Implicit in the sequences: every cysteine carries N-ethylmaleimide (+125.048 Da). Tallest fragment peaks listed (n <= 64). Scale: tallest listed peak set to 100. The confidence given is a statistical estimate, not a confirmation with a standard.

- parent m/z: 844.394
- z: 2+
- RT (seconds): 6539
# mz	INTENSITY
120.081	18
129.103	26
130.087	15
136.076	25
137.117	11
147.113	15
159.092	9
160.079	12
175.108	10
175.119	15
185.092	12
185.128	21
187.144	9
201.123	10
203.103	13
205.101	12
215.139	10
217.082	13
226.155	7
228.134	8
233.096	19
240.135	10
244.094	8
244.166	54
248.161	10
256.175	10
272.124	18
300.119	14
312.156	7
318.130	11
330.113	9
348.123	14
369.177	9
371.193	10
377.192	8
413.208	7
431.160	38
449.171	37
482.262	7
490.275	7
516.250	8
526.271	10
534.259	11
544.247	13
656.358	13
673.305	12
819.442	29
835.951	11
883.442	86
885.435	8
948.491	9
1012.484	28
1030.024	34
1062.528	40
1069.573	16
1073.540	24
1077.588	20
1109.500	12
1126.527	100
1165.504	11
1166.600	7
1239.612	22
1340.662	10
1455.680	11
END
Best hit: MTDTINEPIM[+15.9949]LCR[+10.0083] (prob. 99%)
Calculated monoisotopic mass: 1686.7655 Da; Share of listed intensity explained: 54%; Cleavages seen: 9 of 12; Source protein: Asparagine--tRNA ligase, cytoplasmic (AsnRS, Q9V434); Residues: 437-449; Taxon: Drosophila melanogaster; Precursor neutral mass: 1686.773 Da; Stretches of unproven order: M1-T2, P8-I9, L11-C12
Peak assignments:
185.13: y_1
187.14: int TI-CO
205.10: a_2
215.14: int TI
217.08: int TD
228.13: int IN
233.10: b_2
244.09: int NE
300.12: int TDT-H2O
318.13: int TDT
330.11: b_3-H2O
348.12: b_3
431.16: b_4-H2O
449.17: b_4
526.27: y_3
544.25: b_5-H2O
673.31: y_4
819.44: y_6-CH4SO
883.44: y_6
948.49: y_7-CH4SO
1012.48: y_7
1062.53: y_8-CH4SO
1109.50: y_8-NH3
1126.53: y_8
1239.61: y_9
1340.66: y_10
1455.68: y_11

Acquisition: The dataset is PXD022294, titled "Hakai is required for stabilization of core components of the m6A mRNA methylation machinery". The analysed material came from Drosophila melanogaster. Sample details: strain: S2R+; material: cells; silac mix: Hakai knockdown (heavy) vs lacZ control knockdown (light), forward. Enzyme: trypsin. These are HCD spectra acquired on Q Exactive Plus.